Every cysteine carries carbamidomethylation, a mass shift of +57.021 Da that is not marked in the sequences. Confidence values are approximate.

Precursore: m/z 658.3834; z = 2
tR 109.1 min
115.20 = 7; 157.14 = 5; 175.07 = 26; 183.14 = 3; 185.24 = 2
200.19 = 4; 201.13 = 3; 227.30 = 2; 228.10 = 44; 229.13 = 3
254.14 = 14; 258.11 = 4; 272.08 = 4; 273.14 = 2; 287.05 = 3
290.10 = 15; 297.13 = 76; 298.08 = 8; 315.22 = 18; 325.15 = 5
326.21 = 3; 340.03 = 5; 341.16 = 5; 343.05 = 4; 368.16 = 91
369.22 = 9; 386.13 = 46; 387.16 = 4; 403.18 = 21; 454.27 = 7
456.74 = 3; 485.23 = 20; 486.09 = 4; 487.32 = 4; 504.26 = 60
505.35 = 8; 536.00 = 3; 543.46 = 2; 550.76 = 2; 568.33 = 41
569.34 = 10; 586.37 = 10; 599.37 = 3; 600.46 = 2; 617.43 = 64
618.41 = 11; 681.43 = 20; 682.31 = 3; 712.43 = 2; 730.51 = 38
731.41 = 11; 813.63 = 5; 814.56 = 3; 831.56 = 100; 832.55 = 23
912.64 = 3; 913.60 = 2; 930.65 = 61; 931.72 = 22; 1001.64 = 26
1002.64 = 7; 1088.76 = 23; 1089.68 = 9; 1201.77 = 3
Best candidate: [Carbamyl]-ALSAVTLLTLDR
Estimated confidence: 90%
Alternatives: -
PTMs: carbamylation on the N-terminus | Formula: C57H102N16O19 | Monoisotopic mass: 1314.7507 Da | Share of listed intensity explained: 91% | Backbone bonds with an ion: 11 of 11 | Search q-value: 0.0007 | Stretches of unproven order: none
Labelled peaks:
115.20,b1
157.14,y1-H2O
175.07,y1
200.19,a2
228.10,b2
272.08,y2-H2O
290.10,y2
297.13,b3-H2O
315.22,b3
368.16,b4-H2O
369.22,b4-H2O 13C
386.13,b4
387.16,b4 13C
403.18,y3
485.23,b5
486.09,b5 13C
487.32,y4-NH3
504.26,y4
505.35,y4 13C
568.33,b6-H2O
569.34,b6-H2O 13C
586.37,b6
599.37,y5-H2O
617.43,y5
618.41,y5 13C
681.43,b7-H2O
682.31,b7-H2O 13C
712.43,y6-H2O
730.51,y6
731.41,y6 13C
813.63,y7-H2O
831.56,y7
832.55,y7 13C
912.64,y8-H2O
930.65,y8
931.72,y8 13C
1001.64,y9
1002.64,y9 13C
1088.76,y10
1089.68,y10 13C
1201.77,y11

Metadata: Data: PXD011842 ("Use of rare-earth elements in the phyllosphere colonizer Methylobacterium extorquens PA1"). The biological material was derived from Methylorubrum extorquens PA1. Recorded for this sample: strain: PA1; material: bacterial cells. Proteins were proteolysed with trypsin. The instrument in this experiment was Orbitrap Fusion; ions were fragmented by HCD. Low-resolution MS/MS; allow 0.5 m/z on fragment masses.